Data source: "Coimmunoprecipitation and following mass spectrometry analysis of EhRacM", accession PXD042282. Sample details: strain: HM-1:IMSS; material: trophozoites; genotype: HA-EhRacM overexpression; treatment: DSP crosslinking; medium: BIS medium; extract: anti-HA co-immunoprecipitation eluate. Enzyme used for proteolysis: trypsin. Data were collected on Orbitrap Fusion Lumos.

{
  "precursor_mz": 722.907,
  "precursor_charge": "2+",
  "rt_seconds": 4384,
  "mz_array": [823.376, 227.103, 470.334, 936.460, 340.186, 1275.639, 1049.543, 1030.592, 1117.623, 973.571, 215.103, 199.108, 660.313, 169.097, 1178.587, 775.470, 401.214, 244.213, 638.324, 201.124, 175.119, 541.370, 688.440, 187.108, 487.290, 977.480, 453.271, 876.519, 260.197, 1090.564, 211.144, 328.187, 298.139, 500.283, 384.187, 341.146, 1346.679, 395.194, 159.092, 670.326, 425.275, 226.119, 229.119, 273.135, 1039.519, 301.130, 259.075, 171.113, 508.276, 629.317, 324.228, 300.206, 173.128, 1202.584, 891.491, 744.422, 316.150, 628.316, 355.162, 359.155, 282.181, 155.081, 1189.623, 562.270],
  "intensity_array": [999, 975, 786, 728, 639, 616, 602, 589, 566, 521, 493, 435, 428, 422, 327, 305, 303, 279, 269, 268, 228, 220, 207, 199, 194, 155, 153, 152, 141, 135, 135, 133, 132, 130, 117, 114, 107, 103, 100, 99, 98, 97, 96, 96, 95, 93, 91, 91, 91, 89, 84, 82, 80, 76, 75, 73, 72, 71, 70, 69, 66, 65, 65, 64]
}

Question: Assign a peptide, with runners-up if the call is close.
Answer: VDLSGPTSFAPLIK
Est. probability: 99%
Runners-up: nothing close

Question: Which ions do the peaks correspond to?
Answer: 260.20 = y2 | 470.33 = y4 | 541.37 = y5 | 688.44 = y6 | 775.47 = y7 | 876.52 = y8 | 973.57 = y9 | 487.29 = y9 2+ | 1030.59 = y10 | 1117.62 = y11 | 215.10 = b2 | 328.19 = b3 | 187.11 = a2 | 282.18 = int APL | 298.14 = int DLS-H2O | 316.15 = int DLS | 324.23 = int PLI